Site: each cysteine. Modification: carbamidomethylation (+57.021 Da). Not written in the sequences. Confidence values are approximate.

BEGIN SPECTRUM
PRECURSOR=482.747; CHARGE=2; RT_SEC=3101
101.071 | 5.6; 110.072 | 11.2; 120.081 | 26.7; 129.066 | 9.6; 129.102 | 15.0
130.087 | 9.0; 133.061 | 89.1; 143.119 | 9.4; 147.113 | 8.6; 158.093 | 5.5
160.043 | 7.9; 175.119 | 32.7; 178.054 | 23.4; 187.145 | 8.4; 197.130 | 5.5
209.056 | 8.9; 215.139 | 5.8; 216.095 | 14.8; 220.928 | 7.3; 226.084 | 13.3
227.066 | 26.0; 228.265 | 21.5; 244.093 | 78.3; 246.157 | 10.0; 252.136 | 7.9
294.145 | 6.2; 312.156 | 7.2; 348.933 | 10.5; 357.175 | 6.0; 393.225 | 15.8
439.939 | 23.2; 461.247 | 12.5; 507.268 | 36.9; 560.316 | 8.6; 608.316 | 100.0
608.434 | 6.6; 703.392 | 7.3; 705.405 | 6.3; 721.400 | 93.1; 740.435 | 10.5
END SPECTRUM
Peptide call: DQLTNFAR - 99%
Formula: C41H65N13O14
Residues the ladder does not order: D1-Q2
Annotated peaks:
mz,ion
101.071,imm(Q)
120.081,imm(F)
158.093,y1-NH3+
175.119,y1+
187.145,internal LT-CO
197.130,internal LT-H2O
215.139,internal LT
216.095,a2+
226.084,b2-H2O+
227.066,b2-NH3+
244.093,b2+
246.157,y2+
357.175,b3+
393.225,y3+
507.268,y4+
608.316,y5+
703.392,y6-H2O+
721.400,y6+

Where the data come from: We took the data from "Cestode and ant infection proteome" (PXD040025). Organism: Temnothorax nylanderi. Digestion enzyme: trypsin. Note that the data were acquired on Q Exactive HF with HCD fragmentation.